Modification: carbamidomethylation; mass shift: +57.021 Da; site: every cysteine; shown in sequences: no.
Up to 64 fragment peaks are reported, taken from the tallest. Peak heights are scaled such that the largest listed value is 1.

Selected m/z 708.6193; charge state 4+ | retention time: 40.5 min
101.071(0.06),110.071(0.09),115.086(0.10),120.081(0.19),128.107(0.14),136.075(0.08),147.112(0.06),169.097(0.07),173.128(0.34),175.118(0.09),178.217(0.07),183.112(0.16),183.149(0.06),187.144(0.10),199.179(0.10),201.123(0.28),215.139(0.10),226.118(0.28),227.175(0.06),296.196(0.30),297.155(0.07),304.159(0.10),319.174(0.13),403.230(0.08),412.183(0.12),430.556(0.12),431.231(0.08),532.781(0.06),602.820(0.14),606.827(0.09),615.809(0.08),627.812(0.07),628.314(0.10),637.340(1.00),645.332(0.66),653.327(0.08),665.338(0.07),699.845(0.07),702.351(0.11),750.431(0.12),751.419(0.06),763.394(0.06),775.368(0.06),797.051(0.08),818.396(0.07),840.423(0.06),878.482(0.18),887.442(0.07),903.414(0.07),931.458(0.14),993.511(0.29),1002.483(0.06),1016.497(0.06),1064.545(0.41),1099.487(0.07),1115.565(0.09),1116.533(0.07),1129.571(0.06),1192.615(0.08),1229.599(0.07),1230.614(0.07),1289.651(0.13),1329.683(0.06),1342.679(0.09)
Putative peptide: VTLIQM(+15.99)THFLEVNPQADQLPHVER
Conf.: almost certain, 99%
Mass error: +1.6 ppm
Share of listed intensity explained: 72%
Bond coverage: 13 of 23
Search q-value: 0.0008
Residues the ladder does not order: V1-T2, L3-E11, P20-H21
Peak labels: y5 (637.340) | y11(2+) (645.332) | y9 (1064.545) | a2 (173.128) | b3-H2O (296.196) | y8 (993.511) | b2 (201.123) | int(PQ) (226.118) | imm. F (120.081) | y7 (878.482) | b2-H2O (183.112) | y11 (1289.651) | y5(2+) (319.174) | int(PQAD) (412.183) | y11(3+) (430.556) | y6 (750.431) | y12(2+) (702.351) | y2 (304.159) | int(LI-CO) (199.179) | int(TL) (215.139) | int(TL-CO) (187.144) | y1 (175.118) | imm. H (110.071) | y10 (1192.615) | int(PQADQL) (653.327) | y3 (403.230) | y7-NH3(2+) (431.231) | b11(2+) (665.338) | int(PQA) (297.155) | b13-NH3(2+) (763.394) | int(LI) (227.175) | imm. Q (101.071) | y9(2+) (532.781) | b11 (1329.683)

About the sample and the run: Sample conditions: run type: standard; material: synthetic tryptic peptide pool. Run on Orbitrap Fusion ETD, fragmented with HCD. Sample: chemically synthesised peptides.